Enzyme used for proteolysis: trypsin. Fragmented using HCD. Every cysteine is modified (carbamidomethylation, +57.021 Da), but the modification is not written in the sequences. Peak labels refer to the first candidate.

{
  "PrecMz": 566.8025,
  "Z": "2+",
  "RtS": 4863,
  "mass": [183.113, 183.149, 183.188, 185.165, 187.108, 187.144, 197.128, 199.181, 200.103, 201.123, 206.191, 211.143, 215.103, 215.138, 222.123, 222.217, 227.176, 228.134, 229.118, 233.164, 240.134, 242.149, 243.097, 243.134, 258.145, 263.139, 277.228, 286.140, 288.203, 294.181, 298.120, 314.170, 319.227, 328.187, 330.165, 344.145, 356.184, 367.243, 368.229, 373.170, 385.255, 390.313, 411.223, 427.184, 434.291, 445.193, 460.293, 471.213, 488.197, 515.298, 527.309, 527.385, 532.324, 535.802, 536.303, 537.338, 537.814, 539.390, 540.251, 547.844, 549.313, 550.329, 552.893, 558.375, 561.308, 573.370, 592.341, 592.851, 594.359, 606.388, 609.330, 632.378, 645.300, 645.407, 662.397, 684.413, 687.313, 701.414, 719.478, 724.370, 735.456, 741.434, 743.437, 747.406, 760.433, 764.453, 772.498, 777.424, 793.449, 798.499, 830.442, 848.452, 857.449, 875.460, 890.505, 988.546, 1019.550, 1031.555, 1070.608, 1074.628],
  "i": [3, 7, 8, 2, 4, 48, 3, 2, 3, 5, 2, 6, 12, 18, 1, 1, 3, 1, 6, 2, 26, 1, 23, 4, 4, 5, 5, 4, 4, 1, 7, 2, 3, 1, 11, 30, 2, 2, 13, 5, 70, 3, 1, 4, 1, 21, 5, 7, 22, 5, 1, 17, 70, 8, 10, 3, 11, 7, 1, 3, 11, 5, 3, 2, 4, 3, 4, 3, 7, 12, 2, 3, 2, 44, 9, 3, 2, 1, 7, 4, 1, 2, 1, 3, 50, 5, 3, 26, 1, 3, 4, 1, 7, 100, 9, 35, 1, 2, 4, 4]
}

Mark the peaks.
288.203 y2 +LR; 385.255 y3 +P; 532.324 y4 +F; 645.407 y5 +L; 760.433 y6 +D; 875.460 y7 +D; 988.546 y8 +L; 258.145 b2 +(+43.01)-TL; 373.170 b3 +D; 488.197 b4 +D; 367.243 y3-H2O; 368.229 y3-NH3; 515.298 y4-NH3; 857.449 y7-H2O; 240.134 b2-H2O; 183.149 int(PL-CO); 201.123 int(LD-CO); 211.143 int(PL); 229.118 int(LD); 344.145 int(LDD)

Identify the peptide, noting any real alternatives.
(+43.01)-TLDDLFPLR (confidence 0.99)

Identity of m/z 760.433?
m/z 760.433 corresponds to y6, i.e. the last 6 residues (DLFPLR), charge 1+.

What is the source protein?
5'-3' exoribonuclease 1 (XRN1, Q8IZH2), residues 848 to 856.

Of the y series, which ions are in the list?
y2, y3, y4, y5, y6, y7 and y8.

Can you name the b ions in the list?
b2, b3 and b4.